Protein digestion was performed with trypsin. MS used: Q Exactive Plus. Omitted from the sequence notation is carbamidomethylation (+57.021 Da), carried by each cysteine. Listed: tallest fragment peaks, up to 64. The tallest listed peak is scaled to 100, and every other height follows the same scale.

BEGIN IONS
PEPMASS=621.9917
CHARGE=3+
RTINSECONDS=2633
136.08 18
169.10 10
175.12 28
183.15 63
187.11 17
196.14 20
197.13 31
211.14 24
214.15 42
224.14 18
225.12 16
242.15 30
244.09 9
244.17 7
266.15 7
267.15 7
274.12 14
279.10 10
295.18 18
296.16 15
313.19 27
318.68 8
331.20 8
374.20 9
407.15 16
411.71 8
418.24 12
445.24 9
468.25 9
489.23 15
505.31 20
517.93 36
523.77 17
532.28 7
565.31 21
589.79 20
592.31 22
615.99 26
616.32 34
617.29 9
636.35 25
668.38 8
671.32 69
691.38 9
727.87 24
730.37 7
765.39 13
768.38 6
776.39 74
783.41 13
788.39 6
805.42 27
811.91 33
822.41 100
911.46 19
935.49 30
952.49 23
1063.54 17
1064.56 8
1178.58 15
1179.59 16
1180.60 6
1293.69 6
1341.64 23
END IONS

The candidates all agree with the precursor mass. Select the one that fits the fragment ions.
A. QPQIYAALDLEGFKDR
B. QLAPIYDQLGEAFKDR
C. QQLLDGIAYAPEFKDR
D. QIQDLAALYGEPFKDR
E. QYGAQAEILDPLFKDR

B

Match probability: 99%
Fragment matches:
  136.08 imm. Y
  169.10 AP internal
  175.12 y1
  183.15 PI-CO internal
  211.14 PI internal
  214.15 a2
  224.14 b2-H2O
  225.12 b2-NH3
  242.15 b2
  244.09 DQ internal
  279.10 YD internal
  295.18 b3-H2O
  296.16 b3-NH3
  313.19 b3
  318.68 y5^2+
  374.20 PIY internal
  407.15 YDQ internal
  411.71 y7^2+
  418.24 y3
  468.25 y8^2+
  489.23 PIYD internal
  505.31 b5-H2O
  517.93 y13^3+
  523.77 y9-NH3^2+
  532.28 y9^2+
  565.31 y4
  589.79 y10^2+
  615.99 precursor-H2O^3+
  616.32 precursor-NH3^3+
  617.29 PIYDQ internal
  636.35 y5
  668.38 b6-H2O
  671.32 y11^2+
  727.87 y12^2+
  730.37 PIYDQL internal
  765.39 y6
  776.39 y13^2+
  783.41 b7-H2O
  811.91 y14^2+
  822.41 y7
  911.46 b8-H2O
  935.49 y8
  1063.54 y9
  1178.58 y10
  1179.59 y10 isotope
  1341.64 y11
Looks chimeric with: GSFFNVFNSPK (2+), giving y2 244.17, y3 331.20, y4 445.24, y5 592.31, y6 691.38, y7 805.42, y8 952.49